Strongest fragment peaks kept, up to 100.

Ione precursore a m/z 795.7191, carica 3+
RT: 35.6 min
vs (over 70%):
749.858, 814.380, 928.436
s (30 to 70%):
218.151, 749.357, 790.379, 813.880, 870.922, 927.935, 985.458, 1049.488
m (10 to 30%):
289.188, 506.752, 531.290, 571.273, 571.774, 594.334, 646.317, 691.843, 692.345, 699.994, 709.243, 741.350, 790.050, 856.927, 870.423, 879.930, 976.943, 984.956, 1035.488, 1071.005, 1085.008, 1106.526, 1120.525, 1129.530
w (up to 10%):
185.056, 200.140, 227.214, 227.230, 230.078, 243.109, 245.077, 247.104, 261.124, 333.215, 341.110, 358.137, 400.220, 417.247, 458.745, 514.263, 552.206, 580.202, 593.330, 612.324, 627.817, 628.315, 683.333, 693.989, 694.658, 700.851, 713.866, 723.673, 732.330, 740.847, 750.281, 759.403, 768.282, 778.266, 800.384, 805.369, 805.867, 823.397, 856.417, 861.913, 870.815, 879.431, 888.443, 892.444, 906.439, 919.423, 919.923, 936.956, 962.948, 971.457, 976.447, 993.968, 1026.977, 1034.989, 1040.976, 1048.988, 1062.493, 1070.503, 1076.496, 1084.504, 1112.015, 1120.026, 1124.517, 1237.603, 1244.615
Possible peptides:
#1 RQAQQERDELQDEIN(+0.98)NQAAK | almost certain, 99%
Precursor mass error: +1.6 ppm | Explained intensity: 50% | From protein: Myosin-9 isoform X1 (myh9b, A0AC58J082) | Protein positions: 1700-1719 | Organism: Danio rerio
Fragment matches:
200.14: y2-H2O
218.15: y2
230.08: internal N(+0.98)N
243.11: internal NQ
245.08: internal DE
289.19: y3
358.14: internal N(+0.98)NQ
400.22: y4-NH3
417.25: y4
506.75: b8^2
514.26: y5-NH3
531.29: y5
571.27: b9^2
571.77: b9^2 isotope
612.32: b5
627.82: b10^2
646.32: y6
683.33: b11-NH3^2
691.84: b11^2
692.35: b11^2 isotope
740.85: b12-NH3^2
749.36: b12^2
749.86: b12^2 isotope
759.40: y7
790.05: p-NH3^3
805.37: b13-NH3^2
805.87: b13-NH3^2 isotope
813.88: b13^2
814.38: y14-NH3^2
861.91: b14-NH3^2
870.42: b14^2
888.44: y8
919.42: b15-NH3^2
919.92: b15-NH3^2 isotope
927.94: b15^2
976.45: b16-NH3^2
984.96: b16^2
985.46: y9-H2O
1048.99: b17^2
1084.50: b18^2
1120.03: b19^2
1124.52: b9-NH3
1237.60: b10-NH3
1244.62: y11

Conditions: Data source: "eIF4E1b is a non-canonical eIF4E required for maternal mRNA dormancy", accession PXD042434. The specimen is from Danio rerio. The enzyme used for digestion was trypsin. Fragmentation was carried out by HCD.